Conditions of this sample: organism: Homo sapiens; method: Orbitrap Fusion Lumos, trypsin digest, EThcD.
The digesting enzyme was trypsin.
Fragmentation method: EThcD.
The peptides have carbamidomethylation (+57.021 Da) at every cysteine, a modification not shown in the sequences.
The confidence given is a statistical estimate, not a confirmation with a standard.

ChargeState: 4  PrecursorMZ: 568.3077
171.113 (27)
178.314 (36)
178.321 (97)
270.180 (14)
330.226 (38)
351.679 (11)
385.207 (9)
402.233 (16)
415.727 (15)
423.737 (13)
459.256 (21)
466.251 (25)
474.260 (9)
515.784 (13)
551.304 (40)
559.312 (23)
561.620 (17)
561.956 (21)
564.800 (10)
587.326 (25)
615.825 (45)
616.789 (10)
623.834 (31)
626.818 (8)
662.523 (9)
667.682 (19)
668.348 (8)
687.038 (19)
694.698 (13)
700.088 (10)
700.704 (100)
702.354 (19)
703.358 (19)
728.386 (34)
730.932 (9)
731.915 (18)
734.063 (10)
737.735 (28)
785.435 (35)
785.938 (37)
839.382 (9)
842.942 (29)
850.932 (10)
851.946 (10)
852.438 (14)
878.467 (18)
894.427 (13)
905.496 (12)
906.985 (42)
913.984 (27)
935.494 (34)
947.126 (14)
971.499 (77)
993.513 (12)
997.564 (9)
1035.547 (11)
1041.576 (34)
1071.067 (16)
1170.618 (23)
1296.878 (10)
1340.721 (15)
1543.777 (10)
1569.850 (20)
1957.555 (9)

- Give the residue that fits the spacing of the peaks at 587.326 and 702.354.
  Gap 115.028: aspartate (D), residue mass 115.027.

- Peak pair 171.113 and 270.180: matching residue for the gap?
  The separation is 99.067, consistent with valine (V) at residue mass 99.068.

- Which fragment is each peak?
  y8^2 423.737
y9^2 +T 474.260
y11^2 +AV 559.312
y12^2 +E 623.834
y20^3 667.682
y21^3 +V 700.704
z3 +KAK 330.226
z6 +AAD 587.326
z7 +D 702.354
z7^2 351.679
z8^2 +K 415.727
z9^2 +T 466.251
z10^2 +V 515.784
z11^2 +A 551.304
z12^2 +E 615.825
z18^2 906.985
z19^2 +G 935.494
z22^3 +VVD 728.386
b2 +AV 171.113
b3 +V 270.180
b4 +D 385.207
c4 402.233
c5 +G 459.256
c11 1041.576
c12 +E 1170.618
c14 +AV 1340.721
c16 +TK 1569.850
c16^2 785.435
c17^2 +D 842.942
c18^2 +A 878.467
c19^2 +A 913.984
c20^2 +D 971.499
c21^2 +K 1035.547
c22^2 +A 1071.067
z7+H 703.358
c16^2 13C 785.938

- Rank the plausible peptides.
  AVVDGAPAMVLEAVTKDAADKAK, firm

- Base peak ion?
  At m/z 700.704 the ion is y21^3, which denotes the last 21 residues (VDGAPAMVLEAVTKDAADKAK), charge 3+.

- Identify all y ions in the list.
  y8, y9, y11, y12, y20 and y21.

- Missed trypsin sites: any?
  2: after K16 and K21.

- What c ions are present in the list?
  c4, c5, c11, c12, c14, c16, c17, c18, c19, c20, c21 and c22.